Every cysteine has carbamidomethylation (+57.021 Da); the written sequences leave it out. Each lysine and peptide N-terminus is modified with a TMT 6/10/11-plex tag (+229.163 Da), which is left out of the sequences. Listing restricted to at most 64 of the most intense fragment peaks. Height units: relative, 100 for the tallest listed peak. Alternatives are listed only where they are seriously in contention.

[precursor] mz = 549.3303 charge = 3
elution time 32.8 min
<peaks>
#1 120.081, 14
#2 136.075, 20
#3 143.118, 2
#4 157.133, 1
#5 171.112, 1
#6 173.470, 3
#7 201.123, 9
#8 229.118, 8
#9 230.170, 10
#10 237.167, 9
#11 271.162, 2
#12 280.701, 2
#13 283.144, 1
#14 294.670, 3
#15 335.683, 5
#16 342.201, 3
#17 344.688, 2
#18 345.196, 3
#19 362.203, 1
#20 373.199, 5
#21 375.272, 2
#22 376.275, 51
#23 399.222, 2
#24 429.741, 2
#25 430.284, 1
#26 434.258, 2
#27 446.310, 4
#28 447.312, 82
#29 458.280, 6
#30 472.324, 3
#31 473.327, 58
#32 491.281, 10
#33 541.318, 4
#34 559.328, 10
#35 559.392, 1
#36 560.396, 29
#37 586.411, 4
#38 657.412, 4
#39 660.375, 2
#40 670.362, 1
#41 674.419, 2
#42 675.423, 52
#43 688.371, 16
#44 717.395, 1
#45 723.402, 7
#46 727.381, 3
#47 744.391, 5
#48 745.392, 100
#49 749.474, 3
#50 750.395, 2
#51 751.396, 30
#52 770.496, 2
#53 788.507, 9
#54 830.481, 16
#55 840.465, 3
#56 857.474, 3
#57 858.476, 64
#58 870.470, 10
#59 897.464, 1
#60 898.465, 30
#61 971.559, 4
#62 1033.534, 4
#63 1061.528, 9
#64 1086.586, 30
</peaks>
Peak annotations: GL-28 internal 143.12, GL internal 171.11, LD-28 internal 201.12, LD internal 229.12, whole tag 230.17, y3^2 280.70, LLD internal 342.20, b1 345.20, y1 376.28, GLLD internal 399.22, a2 430.28, y2 447.31, b2 458.28, b3-18 541.32, b3 559.33, y3 560.40, y4-18 657.41, a4 660.38, b4-18 670.36, y4 675.42, b4 688.37, a5 717.40, b5-18 727.38, b5 745.39, y5-18 770.50, y5 788.51, a6 830.48, b6-18 840.47, b6 858.48, b7 971.56, b8 1086.59
Sequence: DLTEGLLDLAK 99%
Calculated monoisotopic mass: 1644.9704 Da | Precursor mass error: -0.8 ppm | From protein: Nucleosome assembly protein (CTHT_0061330, G0SFA2) | Species: Chaetomium thermophilum

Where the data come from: Biological source: Thermochaetoides thermophila. Recorded for this sample: strain: CGMCC 3.17990; material: mycelium; medium: CCM medium; time: 3 days growth; temperature: 30, 50 and 55 °C mixed in one TMT set; fraction: 17. Digestion enzyme: trypsin. Spectra were acquired by HCD fragmentation; the instrument was Q Exactive Plus.